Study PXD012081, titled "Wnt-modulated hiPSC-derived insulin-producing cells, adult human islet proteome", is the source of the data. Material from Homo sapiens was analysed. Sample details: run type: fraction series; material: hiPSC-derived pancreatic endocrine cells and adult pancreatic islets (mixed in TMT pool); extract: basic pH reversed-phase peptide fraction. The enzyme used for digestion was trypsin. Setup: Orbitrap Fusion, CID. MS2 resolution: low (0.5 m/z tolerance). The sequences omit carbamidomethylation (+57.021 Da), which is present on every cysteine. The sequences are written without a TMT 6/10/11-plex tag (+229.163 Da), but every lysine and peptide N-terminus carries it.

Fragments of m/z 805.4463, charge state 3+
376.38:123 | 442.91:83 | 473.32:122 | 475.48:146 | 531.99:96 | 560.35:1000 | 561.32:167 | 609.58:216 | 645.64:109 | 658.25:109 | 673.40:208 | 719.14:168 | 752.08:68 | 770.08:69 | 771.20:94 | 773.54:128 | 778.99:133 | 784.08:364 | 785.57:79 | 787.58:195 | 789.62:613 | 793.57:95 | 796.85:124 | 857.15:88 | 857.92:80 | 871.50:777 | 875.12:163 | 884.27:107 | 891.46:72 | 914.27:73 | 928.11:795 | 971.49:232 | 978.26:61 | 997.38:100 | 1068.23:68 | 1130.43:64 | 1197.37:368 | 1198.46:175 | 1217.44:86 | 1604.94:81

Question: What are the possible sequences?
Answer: NNQGQLIAEPFYHLPSK [confident]

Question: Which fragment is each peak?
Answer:
ion	m/z
y1	376.38
y3	560.35
y4	673.40
y8	1217.44
y8++	609.58
y10+++	473.32
b5	771.20
b6	884.27
b6++	442.91
b7	997.38
b8	1068.23
b9	1197.37
b12	1604.94
b13++	871.50
b14++	928.11
y3 13C	561.32
b9 13C	1198.46

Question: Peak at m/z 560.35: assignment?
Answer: m/z: 560.35 | Ion: y3 | Description: the last 3 residues (PSK), charge 1+